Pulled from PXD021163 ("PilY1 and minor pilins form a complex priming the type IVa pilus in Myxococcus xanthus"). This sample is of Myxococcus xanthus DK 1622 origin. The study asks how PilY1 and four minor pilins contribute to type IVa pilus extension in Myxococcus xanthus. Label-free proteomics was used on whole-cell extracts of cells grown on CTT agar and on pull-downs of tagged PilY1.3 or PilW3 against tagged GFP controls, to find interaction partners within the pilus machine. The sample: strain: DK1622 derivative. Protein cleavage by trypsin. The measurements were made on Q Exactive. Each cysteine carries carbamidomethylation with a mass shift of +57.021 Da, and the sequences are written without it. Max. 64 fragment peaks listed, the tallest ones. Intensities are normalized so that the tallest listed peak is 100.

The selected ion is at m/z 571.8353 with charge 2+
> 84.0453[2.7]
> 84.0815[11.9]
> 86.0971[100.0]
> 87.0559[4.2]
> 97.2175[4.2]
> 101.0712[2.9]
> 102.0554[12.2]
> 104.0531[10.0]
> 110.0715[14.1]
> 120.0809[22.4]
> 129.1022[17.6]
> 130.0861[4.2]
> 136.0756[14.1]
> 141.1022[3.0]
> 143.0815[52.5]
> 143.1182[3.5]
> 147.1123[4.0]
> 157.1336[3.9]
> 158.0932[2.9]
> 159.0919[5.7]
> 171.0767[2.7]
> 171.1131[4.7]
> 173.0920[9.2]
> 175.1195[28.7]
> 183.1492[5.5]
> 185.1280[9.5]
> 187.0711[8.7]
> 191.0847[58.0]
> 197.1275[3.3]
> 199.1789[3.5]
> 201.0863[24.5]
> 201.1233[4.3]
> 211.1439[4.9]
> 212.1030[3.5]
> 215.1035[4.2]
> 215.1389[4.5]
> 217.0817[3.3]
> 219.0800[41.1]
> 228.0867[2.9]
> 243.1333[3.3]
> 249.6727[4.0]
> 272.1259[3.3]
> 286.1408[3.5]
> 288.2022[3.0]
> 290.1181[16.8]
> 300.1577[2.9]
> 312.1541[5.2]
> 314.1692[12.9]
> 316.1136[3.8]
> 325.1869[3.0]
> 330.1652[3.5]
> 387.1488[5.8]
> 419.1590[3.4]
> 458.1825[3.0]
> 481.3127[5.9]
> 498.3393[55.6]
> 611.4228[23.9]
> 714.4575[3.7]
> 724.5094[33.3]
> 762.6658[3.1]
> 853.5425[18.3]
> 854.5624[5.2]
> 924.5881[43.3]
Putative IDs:
1) SMAELLPILR | near certain, 99%
Mods: none
Elemental formula: C51H91N13O14S
Theoretical neutral mass: 1141.6529 Da
Share of listed intensity explained: 66%
Protein match: Sigma-54 dependent transcriptional regulator (MXAN_5680, Q1D0K5)
Protein positions: 310-319
Taxon: Myxococcus xanthus
Stretches of unproven order: S1-M2, P7-I8
Peak assignments: y1 175.1195, y2 288.2022, y4 498.3393, y5 611.4228, y6 724.5094, y7 853.5425, y8 924.5881, b2 219.0800, b3 290.1181, b4 419.1590, y1-NH3 158.0932, y4-NH3 481.3127, a2 191.0847, internal AE-CO 173.0920, internal LP-CO 183.1492, internal AE 201.0863, internal LP 211.1439, internal EL-CO 215.1389, internal EL 243.1333, internal AEL 314.1692, imm E-H2O 84.0453, imm L/I 86.0971, imm E 102.0554, imm M 104.0531